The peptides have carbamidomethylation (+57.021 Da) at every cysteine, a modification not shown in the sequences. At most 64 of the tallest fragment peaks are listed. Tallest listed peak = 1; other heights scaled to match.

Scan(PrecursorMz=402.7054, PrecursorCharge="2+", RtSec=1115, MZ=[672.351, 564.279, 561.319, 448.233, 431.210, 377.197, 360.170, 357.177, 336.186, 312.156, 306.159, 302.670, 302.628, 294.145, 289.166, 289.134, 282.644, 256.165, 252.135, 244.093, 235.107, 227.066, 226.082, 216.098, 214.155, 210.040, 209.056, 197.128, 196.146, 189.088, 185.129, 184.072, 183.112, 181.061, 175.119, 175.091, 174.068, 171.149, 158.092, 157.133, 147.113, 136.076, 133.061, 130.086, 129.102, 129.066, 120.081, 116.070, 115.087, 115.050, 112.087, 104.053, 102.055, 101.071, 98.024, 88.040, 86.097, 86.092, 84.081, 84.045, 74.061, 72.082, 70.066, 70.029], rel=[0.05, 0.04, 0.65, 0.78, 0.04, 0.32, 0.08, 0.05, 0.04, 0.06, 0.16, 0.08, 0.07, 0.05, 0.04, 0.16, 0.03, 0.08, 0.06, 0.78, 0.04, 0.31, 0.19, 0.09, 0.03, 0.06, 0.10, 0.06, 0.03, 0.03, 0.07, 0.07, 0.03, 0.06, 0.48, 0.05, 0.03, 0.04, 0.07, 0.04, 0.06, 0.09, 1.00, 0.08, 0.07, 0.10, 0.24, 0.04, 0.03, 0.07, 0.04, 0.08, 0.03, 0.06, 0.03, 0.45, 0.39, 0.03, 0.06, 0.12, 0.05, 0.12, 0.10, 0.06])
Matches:
- DQLAAMR, almost certain
Cleavages seen: 5 of 6
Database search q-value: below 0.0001
Protein's organism: Echinococcus multilocularis
Observed mass: 803.396 Da
Order taken from the database: D1-Q2
Labelled peaks: 84.045 = Imm-Q-NH3, 86.097 = Imm-L/I, 88.040 = a1, 101.071 = Imm-Q, 104.053 = Imm-M, 112.087 = Imm-R-NH3, 157.133 = int LA-CO, 158.092 = y1-NH3, 175.119 = y1, 185.129 = int LA, 216.098 = a2, 226.082 = b2-H2O, 227.066 = b2-NH3, 244.093 = b2, 256.165 = int LAA, 289.134 = y2-NH3, 306.159 = y2, 357.177 = b3, 360.170 = y3-NH3, 377.197 = y3, 431.210 = y4-NH3, 448.233 = y4, 561.319 = y5, 672.351 = y6-NH3

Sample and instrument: The sample is from Echinococcus multilocularis. Protein digestion was performed with trypsin. Fragment ions were generated by HCD.